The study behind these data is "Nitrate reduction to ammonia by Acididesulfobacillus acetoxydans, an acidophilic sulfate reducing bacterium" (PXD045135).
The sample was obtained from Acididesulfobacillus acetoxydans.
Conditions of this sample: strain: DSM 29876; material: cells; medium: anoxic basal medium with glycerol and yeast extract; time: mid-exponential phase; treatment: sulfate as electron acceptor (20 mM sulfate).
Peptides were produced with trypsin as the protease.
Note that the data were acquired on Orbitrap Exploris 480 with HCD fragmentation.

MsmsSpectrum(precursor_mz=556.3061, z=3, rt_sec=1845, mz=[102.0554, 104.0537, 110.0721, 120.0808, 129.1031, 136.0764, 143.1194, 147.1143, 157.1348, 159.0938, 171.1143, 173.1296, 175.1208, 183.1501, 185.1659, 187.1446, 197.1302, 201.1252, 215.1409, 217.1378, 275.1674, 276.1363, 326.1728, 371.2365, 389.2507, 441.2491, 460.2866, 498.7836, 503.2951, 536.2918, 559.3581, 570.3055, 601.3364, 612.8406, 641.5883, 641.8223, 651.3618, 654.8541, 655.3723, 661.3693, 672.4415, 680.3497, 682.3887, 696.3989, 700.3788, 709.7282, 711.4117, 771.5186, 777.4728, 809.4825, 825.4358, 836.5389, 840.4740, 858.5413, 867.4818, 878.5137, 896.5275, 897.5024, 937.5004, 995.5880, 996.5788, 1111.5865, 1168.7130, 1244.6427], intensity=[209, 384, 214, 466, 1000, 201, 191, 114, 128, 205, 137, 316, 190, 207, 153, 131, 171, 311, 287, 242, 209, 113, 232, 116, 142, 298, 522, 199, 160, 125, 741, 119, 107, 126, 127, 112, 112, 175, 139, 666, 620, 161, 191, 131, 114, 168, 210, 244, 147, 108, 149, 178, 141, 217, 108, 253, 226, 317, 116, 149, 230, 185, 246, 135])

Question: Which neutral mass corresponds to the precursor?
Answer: Result 1665.896 Da; calc: (m/z − 1.00728) × 3.

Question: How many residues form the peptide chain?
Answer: Its length is 15 residues.

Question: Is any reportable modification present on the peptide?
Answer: No modification to report.

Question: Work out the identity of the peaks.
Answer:
175.1208  y1
503.2951  y4
840.4740  y7
897.5024  y8
996.5788  y9
498.7836  y9^2
1111.5865  y10
612.8406  y11^2
661.3693  y12^2
441.2491  y12^3
215.1409  b2
197.1302  b2-H2O
187.1446  a2
326.1728  int PLD
104.0537  M immonium
110.0721  H immonium

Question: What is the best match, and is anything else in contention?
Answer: LTMPLDVGSLHLTNR
ID confidence: very strong, 99%
Probable co-eluting peptide: LSGLKPNVSVLVATIR, 3+, precursor 556.35. Ions: b2 201.1252, y3 389.2507, y5 559.3581, y6 672.4415, y7 771.5186, y8 858.5413, b9 896.5275, b10 995.5880, y11 1168.7130